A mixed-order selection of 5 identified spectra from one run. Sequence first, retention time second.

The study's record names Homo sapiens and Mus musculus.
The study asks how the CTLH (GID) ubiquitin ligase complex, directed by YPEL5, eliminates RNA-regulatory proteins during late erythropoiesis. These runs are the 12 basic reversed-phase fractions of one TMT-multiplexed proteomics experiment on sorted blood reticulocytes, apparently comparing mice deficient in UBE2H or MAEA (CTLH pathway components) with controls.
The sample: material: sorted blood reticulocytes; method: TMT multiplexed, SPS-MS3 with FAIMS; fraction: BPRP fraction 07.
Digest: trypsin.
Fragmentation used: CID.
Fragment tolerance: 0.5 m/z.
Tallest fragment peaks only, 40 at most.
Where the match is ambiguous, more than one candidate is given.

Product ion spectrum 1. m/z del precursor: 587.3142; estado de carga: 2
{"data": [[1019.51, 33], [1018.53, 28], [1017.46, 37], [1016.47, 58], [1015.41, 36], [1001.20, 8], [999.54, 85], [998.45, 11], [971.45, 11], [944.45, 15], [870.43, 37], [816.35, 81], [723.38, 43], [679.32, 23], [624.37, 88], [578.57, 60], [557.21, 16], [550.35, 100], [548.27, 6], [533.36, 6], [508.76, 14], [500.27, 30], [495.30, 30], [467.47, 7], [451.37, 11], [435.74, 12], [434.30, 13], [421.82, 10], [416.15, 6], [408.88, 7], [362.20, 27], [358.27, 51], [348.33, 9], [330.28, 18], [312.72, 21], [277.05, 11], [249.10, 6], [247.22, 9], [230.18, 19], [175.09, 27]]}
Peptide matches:
* (tmt)-QHEVFER - secure
Fragment matches:
175.09 y1
330.28 a1
358.27 b1
362.20 b4++
408.88 y6++
434.30 y3-NH3
435.74 b5++
451.37 y3
467.47 a2
495.30 b2
500.27 b6++
533.36 y4-NH3
550.35 y4
578.57 precursor-H2O++
624.37 b3
679.32 y5
723.38 b4
816.35 y6
870.43 b5
999.54 b6
Retention time: 8.3 min

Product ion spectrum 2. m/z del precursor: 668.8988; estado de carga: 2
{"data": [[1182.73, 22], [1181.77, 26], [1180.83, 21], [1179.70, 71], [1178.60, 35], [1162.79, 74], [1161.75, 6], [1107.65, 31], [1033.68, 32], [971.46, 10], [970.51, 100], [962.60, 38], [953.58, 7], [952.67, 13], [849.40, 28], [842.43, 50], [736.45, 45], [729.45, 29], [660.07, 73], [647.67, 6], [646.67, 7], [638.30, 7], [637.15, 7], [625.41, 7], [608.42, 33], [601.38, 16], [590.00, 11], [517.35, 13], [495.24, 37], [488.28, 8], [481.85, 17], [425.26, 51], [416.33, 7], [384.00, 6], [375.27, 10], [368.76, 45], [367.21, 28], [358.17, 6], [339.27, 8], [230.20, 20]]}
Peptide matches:
* (tmt)-HQLQLLAER - secure
Fragment matches:
339.27 a1
358.17 y3-NH3
367.21 b1
368.76 b4++
375.27 y3
416.33 b5-H2O++
425.26 b5++
481.85 b6++
488.28 y4
495.24 b2
517.35 b7++
601.38 y5
608.42 b3
660.07 precursor-H2O++
729.45 y6
736.45 b4
842.43 y7
849.40 b5
962.60 b6
970.51 y8
971.46 y8 M+1
1033.68 b7
1162.79 b8
Retention time: 25.0 min

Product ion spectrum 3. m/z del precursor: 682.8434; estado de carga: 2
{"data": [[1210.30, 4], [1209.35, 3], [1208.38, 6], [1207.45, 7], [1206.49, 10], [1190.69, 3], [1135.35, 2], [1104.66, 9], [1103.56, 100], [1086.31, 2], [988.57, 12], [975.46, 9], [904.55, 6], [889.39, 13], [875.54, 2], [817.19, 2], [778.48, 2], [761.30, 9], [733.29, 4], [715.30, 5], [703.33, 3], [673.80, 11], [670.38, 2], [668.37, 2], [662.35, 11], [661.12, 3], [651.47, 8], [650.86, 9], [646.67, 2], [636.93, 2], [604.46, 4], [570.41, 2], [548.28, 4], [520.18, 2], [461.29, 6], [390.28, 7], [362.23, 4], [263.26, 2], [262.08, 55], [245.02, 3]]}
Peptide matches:
* (tmt)-C(cam)ASNVQVDSR - secure
Fragment matches:
245.02 y2-NH3
262.08 y2
362.23 a1
390.28 b1
461.29 b2
548.28 b3
604.46 y5
662.35 b4
673.80 precursor-H2O++
703.33 y6
733.29 a5
761.30 b5
889.39 b6
904.55 y8
975.46 y9
988.57 b7
1103.56 b8
1104.66 b8 M+1
1190.69 b9
Retention time: 8.1 min

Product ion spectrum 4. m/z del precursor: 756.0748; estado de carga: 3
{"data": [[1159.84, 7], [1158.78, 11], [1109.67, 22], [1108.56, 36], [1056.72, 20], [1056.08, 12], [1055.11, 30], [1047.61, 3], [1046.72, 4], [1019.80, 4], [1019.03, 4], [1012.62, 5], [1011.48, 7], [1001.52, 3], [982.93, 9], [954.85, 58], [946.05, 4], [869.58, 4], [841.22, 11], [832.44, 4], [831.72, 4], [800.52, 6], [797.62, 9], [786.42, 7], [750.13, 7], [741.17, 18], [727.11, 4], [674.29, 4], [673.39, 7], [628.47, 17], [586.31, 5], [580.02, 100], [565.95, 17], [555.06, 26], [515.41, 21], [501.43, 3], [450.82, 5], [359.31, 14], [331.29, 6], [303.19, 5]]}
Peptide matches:
* (tmt)-EPSK(tmt)EEPPQLSGPEAGR - secure
Fragment matches:
303.19 y3
331.29 a1
359.31 b1
450.82 b4++
515.41 b5++ or a3
555.06 y11++
580.02 b6++
586.31 y6
628.47 b7++
673.39 y7
674.29 y7 M+1
741.17 b9++
750.13 precursor-H2O+++
786.42 y8
797.62 b10++
841.22 b11++
869.58 b12++
954.85 y16++
982.93 b14++
1011.48 y10
1046.72 b16++
1108.56 y11
1109.67 y11 M+1
1158.78 b6
1159.84 b6 M+1
Retention time: 21.6 min

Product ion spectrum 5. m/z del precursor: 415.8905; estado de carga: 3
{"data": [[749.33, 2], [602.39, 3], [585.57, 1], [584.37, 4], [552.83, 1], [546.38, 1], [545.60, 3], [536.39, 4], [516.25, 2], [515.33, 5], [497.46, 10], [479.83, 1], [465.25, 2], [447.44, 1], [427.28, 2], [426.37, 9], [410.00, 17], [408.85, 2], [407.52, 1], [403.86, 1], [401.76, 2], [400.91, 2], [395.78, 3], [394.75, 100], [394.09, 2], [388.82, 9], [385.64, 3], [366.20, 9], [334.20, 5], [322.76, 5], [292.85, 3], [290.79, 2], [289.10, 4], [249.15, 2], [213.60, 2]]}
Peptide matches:
* (tmt)-ITASM(ox)AHNR - secure
Fragment matches:
249.15 y4++
289.10 y2
292.85 b4-H2O++
322.76 y5++
366.20 y6++ or b5-H2O++
410.00 precursor-H2O+++
426.37 y3 or b2-H2O
497.46 y4 or b3-H2O
515.33 b3
516.25 b3 M+1
536.39 b8++
584.37 b4-H2O
602.39 b4
Retention time: 7.1 min